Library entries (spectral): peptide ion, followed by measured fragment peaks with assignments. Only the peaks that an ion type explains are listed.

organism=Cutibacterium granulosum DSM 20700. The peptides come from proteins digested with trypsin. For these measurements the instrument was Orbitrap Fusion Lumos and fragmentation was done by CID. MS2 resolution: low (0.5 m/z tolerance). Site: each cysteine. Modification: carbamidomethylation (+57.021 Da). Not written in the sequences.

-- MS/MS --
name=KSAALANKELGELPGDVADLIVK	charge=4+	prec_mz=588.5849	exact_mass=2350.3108
          m/z (Th) Relative intensity         Annotation
             246.2                 76                 y2
             270.1                112             b3-NH3
             341.2                 86   b4-NH3 or y3-H2O
             359.2                 72                 y3
             471.4                 67                 b5
             472.3                 73                 y4
             514.0                806     b10++ or y10++
             532.6                 88             b16+++
             565.5                163             b17+++
             607.0                300              b12++
             658.5                925                 y6
             659.4                352         y6 isotope
             663.6               1000     b13++ or y13++
             757.5                186                 y7
             758.3                 58         y7 isotope
             798.2                830              b16++
             847.6                139              b17++
             872.6                 63                 y8
             929.6                152                 y9
            1026.6                110         y10 or b10
Assignment confidence: 0.99

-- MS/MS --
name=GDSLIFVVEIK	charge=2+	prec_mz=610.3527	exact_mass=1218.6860
          m/z (Th) Relative intensity         Annotation
             260.1                 82                 b3
             355.2                269             b4-H2O
             373.3                139                 b4
             389.3                325                 y3
             390.3                 83         y3 isotope
             458.3                 73                 a5
             468.2                279             b5-H2O
             486.3                490                 b5
             487.3                 78         b5 isotope
             488.3                276                 y4
             489.4                 97         y4 isotope
             587.4                178                 y5
             601.3                328         prec-H2O++
             633.4                142                 b6
             634.3                 75         b6 isotope
             732.5                209                 b7
             734.5               1000                 y6
             735.5                337         y6 isotope
             831.5                273                 b8
             832.5                104         b8 isotope
             847.6                467                 y7
             848.7                159         y7 isotope
             960.7                157                 y8
            1073.7                 81                b10
Assignment confidence: 0.99

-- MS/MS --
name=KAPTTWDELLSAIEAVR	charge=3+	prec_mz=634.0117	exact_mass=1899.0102
          m/z (Th) Relative intensity         Annotation
             274.2                254                 y2
             345.3                317                 y3
             373.2                 61               y7++
             429.8                 47               y8++
             474.3                750                 y4
             475.3                150         y4 isotope
             522.0                 43               b9++
             578.5                212              b10++
             587.4               1000                 y5
             588.4                277         y5 isotope
             612.8                 83          b11-H2O++
             621.9                199              b11++
             648.6                308          b12-H2O++
             657.5                317              b12++
             658.5                432                 y6
             659.4                108         y6 isotope
             714.2                335              b13++
             727.5                 54             y7-H2O
             745.5                764                 y7
             746.5                276         y7 isotope
             778.7                247              b14++
             800.3                 64                 b7
             814.2                331              b15++
             858.5                143                 y8
             863.8                258              b16++
             929.5                 60                 b8
            1042.6                121                 b9
            1043.6                 52         b9 isotope
            1155.7                 74                b10
Assignment confidence: 0.99